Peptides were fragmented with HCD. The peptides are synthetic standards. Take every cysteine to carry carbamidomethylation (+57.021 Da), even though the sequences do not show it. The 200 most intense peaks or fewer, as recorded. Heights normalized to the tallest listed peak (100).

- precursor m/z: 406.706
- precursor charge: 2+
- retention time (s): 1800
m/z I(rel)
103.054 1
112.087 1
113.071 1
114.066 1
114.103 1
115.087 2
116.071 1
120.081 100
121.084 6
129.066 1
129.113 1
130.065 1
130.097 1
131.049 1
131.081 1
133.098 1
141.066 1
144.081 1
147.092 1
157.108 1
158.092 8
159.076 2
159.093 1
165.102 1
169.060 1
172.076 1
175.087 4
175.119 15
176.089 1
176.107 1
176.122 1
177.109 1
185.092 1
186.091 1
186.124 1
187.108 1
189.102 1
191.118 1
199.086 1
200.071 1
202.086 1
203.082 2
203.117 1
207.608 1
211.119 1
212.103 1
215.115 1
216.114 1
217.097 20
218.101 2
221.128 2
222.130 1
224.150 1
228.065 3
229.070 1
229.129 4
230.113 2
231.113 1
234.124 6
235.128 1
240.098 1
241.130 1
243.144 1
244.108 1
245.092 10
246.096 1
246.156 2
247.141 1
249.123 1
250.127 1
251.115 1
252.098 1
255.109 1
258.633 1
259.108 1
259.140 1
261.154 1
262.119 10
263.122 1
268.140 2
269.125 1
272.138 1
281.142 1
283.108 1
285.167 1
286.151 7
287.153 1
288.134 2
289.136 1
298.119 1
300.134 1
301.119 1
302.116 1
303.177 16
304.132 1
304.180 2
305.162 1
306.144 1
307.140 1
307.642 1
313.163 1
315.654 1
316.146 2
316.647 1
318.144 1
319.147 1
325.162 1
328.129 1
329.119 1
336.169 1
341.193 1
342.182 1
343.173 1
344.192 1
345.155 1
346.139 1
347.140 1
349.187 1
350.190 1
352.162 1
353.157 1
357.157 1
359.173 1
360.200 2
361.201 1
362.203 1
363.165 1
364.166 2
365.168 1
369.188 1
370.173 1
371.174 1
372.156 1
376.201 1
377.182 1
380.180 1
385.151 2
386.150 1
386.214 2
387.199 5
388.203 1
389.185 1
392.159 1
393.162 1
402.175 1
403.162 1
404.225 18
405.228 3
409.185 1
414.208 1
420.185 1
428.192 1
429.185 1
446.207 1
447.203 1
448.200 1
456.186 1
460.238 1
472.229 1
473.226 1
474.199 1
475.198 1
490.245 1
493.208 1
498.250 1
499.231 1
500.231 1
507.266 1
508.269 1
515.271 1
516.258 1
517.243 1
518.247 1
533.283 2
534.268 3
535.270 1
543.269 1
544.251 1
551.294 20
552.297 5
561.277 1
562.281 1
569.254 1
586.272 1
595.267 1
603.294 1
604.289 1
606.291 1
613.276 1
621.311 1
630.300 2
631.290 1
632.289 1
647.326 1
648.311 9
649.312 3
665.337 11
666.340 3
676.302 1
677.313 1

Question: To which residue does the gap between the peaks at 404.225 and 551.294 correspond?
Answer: gap=147.069; residue=phenylalanine (F); residue mass=147.068

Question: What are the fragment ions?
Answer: 175.119 -> y1 +R; 246.156 -> y2 +A; 303.177 -> y3 +G; 404.225 -> y4 +T; 551.294 -> y5 +F; 665.337 -> y6 +N; 262.119 -> b2 +FN; 409.185 -> b3 +F; 157.108 -> y1-H2O; 158.092 -> y1-NH3; 229.129 -> y2-NH3; 285.167 -> y3-H2O; 286.151 -> y3-NH3; 386.214 -> y4-H2O; 387.199 -> y4-NH3; 533.283 -> y5-H2O; 534.268 -> y5-NH3; 647.326 -> y6-H2O; 648.311 -> y6-NH3; 244.108 -> b2-H2O; 245.092 -> b2-NH3; 392.159 -> b3-NH3; 493.208 -> b4-NH3; 234.124 -> a2; 129.066 -> internal GA; 131.081 -> internal TG-CO; 141.066 -> internal TG-H2O; 159.076 -> internal TG; 212.103 -> internal TGA-H2O; 221.128 -> internal FT-CO; 230.113 -> internal TGA; 231.113 -> internal FT-H2O; 249.123 -> internal FT; 288.134 -> internal FTG-H2O; 306.144 -> internal FTG; 345.155 -> internal NFT-H2O; 363.165 -> internal NFT; 377.182 -> internal FTGA; 420.185 -> internal NFTG; 112.087 -> imm R-NH3; 120.081 -> imm F; 129.113 -> imm R; 121.084 -> imm F iso1; 176.122 -> y1 iso1; 222.130 -> internal FT-CO iso1; 235.128 -> a2 iso1; 246.096 -> b2-NH3 iso1; 250.127 -> internal FT iso1; 263.122 -> b2 iso1; 287.153 -> y3-NH3 iso1; 289.136 -> internal FTG-H2O iso1; 304.180 -> y3 iso1; 388.203 -> y4-NH3 iso1; 393.162 -> b3-NH3 iso1; 405.228 -> y4 iso1; 535.270 -> y5-NH3 iso1; 552.297 -> y5 iso1; 649.312 -> y6-NH3 iso1; 666.340 -> y6 iso1

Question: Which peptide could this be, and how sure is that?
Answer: FNFTGAR
Reliability: 0.99

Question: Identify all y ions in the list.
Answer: y1, y2, y3, y4, y5 and y6.

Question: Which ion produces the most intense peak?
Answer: Peak m/z 120.081 -> imm F: the immonium ion of phenylalanine.

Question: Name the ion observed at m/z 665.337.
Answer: It is y6 at m/z 665.337: the last 6 residues (NFTGAR), charge 1+.

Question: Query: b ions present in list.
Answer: b2 and b3.